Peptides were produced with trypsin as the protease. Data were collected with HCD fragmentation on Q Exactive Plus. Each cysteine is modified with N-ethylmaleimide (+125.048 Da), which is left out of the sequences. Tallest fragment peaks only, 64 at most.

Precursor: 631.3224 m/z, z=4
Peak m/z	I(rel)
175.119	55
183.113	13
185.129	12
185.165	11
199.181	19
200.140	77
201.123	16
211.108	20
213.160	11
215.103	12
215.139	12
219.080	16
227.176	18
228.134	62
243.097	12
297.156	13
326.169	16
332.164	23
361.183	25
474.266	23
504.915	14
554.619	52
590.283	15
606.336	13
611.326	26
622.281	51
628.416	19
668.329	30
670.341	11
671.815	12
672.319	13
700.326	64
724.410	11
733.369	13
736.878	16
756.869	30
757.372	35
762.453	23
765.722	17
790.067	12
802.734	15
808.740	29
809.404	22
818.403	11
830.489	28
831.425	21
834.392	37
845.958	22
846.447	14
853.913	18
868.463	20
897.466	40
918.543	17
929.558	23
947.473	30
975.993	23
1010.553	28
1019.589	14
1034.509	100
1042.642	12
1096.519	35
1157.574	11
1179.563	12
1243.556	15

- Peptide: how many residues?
  The peptide is 22 residues long.

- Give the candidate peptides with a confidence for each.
  VQSEKPDILLGVM[Oxidation]CGSLHIADR
Reliability: 99%

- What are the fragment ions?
  m/z 175.119: y_1 +R
m/z 361.183: y_3 +AD
m/z 474.266: y_4 +I
m/z 611.326: y_5 +H
m/z 724.410: y_6 +L
m/z 868.463: y_8 +GS
m/z 1096.519: y_9 +C
m/z 1243.556: y_10 +M[Oxidation]
m/z 622.281: y_10(2+)
m/z 671.815: y_11(2+) +V
m/z 700.326: y_12(2+) +G
m/z 756.869: y_13(2+) +L
m/z 504.915: y_13(3+)
m/z 975.993: y_17(2+)
m/z 765.722: y_20(3+) +SEK
m/z 228.134: b_2 +VQ
m/z 897.466: b_8
m/z 1010.553: b_9 +L
m/z 1179.563: y_10-CH4SO
m/z 590.283: y_10-CH4SO(2+)
m/z 668.329: y_12-CH4SO(2+)
m/z 211.108: b_2-NH3
m/z 297.156: b_3-H2O
m/z 947.473: b_17-H2O(2+)
m/z 200.140: a_2
m/z 183.113: int SL-H2O
m/z 185.129: int IA
m/z 199.181: int IL-CO
m/z 201.123: int SL
m/z 227.176: int IL
m/z 326.169: int PDI
m/z 672.319: y_11(2+) isotope
m/z 757.372: y_13(2+) isotope

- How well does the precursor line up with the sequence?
  By calculation the m/z is 631.3240, which means an error of -2.5 ppm.

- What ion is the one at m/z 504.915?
  m/z 504.915 is assigned as y_13(3+), that is, the last 13 residues (LGVMCGSLHIADR), charge 3+.

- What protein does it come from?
  Acetyl-CoA carboxylase, isoform A (Acc, A1Z784), residues 758 to 779.

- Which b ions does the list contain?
  b2, b8 and b9.